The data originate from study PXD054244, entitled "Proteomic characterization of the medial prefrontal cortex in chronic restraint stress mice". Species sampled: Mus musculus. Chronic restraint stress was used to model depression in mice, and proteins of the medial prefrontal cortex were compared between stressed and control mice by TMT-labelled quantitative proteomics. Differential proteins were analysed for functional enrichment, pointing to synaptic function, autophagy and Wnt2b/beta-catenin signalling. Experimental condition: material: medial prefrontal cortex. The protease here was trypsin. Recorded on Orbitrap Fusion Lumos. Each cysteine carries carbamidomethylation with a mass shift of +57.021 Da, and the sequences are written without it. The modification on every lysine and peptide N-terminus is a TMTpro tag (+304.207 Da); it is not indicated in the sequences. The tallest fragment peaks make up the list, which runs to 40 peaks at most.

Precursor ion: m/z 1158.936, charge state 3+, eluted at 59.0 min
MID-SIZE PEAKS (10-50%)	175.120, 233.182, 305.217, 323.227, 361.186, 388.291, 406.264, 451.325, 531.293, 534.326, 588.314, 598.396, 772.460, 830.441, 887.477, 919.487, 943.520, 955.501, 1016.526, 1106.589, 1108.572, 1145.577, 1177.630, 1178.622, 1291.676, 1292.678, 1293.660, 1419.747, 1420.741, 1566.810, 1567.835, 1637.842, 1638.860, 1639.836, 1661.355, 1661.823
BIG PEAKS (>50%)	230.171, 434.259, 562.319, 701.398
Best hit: EQPLDEEMKEAFQNAYLELGGLGER, probability 99%
PTMs: only the fixed ones | Chemical formula: C140[13C]14H242N34[15N]4O50S | Share of listed intensity explained: 73% | Bonds covered: 19 of 24 | Protein: Sodium/potassium-transporting ATPase subunit alpha-3 (Atp1a3, Q6PIC6) | Position in protein: 517-541 | Protein's organism: Mus musculus | Stretches of unproven order: P3-L4, M8-E10, G21-L22, G23-E24
Fragment matches: 175.120 -> y_1 | 305.217 -> whole tag | 361.186 -> y_3 | 406.264 -> a_1 | 434.259 -> b_1 | 531.293 -> y_5 | 534.326 -> a_2 | 562.319 -> b_2 | 588.314 -> y_6 | 701.398 -> y_7 | 772.460 -> b_4 | 830.441 -> y_8 | 887.477 -> b_5 | 919.487 -> b_10++ | 943.520 -> y_9 | 1016.526 -> b_6 | 1106.589 -> y_10 | 1145.577 -> b_7 | 1177.630 -> y_11 | 1291.676 -> y_12 | 1292.678 -> y_12 isotope | 1419.747 -> y_13 | 1420.741 -> y_13 isotope | 1566.810 -> y_14 | 1637.842 -> y_15